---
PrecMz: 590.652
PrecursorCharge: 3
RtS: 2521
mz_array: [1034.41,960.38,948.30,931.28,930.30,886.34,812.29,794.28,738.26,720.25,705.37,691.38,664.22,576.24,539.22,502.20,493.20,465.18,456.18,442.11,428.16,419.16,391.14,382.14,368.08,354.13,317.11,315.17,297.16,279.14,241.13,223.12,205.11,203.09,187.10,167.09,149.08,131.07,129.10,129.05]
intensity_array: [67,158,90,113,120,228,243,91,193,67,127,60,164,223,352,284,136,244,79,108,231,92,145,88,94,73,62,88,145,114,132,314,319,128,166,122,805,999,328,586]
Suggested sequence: KTFSGIGFNLTEKEAK 60%
Interpreted peaks: 129.10 [y1-18], 691.38 [b7], 705.37 [y6]

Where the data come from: The specimen is from Plasmodium falciparum 3D7. Conditions of this sample: strain: 3D7. Digestion enzyme: trypsin. Spectra from Q Exactive HF-X, fragmentation method HCD.